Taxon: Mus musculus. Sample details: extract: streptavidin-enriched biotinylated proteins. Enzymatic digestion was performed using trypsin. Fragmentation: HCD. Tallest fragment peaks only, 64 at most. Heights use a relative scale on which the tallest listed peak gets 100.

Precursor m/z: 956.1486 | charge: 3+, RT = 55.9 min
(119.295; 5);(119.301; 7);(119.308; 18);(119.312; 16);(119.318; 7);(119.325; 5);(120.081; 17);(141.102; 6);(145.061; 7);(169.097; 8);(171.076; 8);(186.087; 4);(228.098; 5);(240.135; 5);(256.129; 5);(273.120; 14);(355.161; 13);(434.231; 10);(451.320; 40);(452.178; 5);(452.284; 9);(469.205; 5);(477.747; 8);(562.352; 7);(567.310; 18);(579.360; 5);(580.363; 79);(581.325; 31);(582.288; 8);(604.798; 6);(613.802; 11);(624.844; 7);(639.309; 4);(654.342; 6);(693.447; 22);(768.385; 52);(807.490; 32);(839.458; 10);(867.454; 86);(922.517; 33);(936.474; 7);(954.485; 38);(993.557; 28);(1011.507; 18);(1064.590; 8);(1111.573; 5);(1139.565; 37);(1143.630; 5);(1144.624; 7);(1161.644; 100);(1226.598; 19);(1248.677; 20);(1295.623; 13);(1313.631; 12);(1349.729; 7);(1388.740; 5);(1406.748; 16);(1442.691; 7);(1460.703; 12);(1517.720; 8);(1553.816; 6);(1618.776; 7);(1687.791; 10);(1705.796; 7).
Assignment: [+304.2071]-FDSNVSGQSSFGTSPAADNIEK[+304.2071]
Assignment confidence: very high
Mods: a TMTpro tag on the N-terminus and a TMTpro tag on K22 | Monoisotopic mass: 2865.4278 Da | Share of listed intensity explained: 89% | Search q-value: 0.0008 | Source protein: OCIA domain-containing protein 1 (Ociad1, Q9CRD0) | Measured neutral mass: 2865.424 Da | Order taken from the database: none
Annotation: y8 at 1161.64, b5 at 867.45, y2 at 580.36, b4 at 768.39, y1 at 451.32, b6 at 954.49, b8 at 1139.57, y5 at 922.52, y4 at 807.49, y8++ at 581.33, y6 at 993.56, y3 at 693.45, y9 at 1248.68, b9 at 1226.60, b7 at 1011.51, b2 at 567.31, Imm-F at 120.08, y11 at 1406.75, int. SGQ at 273.12, b10-H2O at 1295.62, int. PAAD at 355.16, b11 at 1460.70, b10 at 1313.63, a5 at 839.46, b14-H2O at 1687.79, b1 at 452.28, y7 at 1064.59, b12 at 1517.72, int. PAADNI at 582.29, int. PA at 169.10, y8-NH3 at 1144.62, b13 at 1618.78, b6-H2O at 936.47, y9++ at 624.84, b11-H2O at 1442.69, y2-H2O at 562.35, b14 at 1705.80, int. SG at 145.06, y10 at 1349.73, b3 at 654.34, int. PA-CO at 141.10, y12 at 1553.82, int. PAA at 240.14, int. SPA at 256.13, a8 at 1111.57, y11-H2O at 1388.74, y8-H2O at 1143.63, int. PAADN at 469.21, int. GQ at 186.09